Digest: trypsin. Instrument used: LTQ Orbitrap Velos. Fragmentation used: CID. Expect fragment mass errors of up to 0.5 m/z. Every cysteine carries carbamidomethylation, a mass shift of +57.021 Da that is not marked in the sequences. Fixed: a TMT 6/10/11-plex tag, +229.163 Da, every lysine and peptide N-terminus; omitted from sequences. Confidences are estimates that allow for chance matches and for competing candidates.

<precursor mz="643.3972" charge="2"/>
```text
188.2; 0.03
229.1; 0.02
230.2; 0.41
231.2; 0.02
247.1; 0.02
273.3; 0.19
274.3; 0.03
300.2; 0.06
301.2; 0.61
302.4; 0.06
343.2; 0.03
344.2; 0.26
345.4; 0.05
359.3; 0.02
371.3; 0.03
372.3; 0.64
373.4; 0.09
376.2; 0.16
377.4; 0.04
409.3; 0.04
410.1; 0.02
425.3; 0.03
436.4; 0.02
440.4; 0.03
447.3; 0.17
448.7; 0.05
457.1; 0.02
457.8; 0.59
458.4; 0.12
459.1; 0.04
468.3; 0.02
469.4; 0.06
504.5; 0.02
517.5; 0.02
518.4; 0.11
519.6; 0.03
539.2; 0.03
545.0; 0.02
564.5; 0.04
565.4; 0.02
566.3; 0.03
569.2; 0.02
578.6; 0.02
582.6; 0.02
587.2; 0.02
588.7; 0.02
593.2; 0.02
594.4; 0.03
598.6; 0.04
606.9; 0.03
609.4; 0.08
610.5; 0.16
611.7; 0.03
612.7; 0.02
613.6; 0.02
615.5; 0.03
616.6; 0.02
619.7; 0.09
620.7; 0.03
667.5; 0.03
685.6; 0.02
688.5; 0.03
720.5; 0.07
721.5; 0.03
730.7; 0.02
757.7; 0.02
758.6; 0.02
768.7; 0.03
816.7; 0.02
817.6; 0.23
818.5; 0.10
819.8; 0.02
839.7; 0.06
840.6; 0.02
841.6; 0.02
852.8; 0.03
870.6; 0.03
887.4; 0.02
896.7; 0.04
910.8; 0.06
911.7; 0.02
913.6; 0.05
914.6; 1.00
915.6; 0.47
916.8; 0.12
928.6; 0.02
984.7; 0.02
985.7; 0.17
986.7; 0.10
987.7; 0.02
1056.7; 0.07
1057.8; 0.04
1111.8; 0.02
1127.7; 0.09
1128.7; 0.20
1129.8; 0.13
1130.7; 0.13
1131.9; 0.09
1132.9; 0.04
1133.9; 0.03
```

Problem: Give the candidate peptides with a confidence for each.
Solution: {"AAPPTTAAK": 0.99}

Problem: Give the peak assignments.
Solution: 273.3 is a1, 301.2 is b1, 344.2 is a2, 372.3 is b2, 373.4 is b2 isotope, 376.2 is y1, 409.3 is y6^2, 447.3 is y2, 457.8 is y7^2, 469.4 is b3, 518.4 is y3, 519.6 is y3 isotope, 667.5 is b5, 720.5 is y5, 721.5 is y5 isotope, 817.6 is y6, 818.5 is y6 isotope, 839.7 is b7, 840.6 is b7 isotope, 896.7 is y7-H2O, 914.6 is y7, 915.6 is y7 isotope, 985.7 is y8, 986.7 is y8 isotope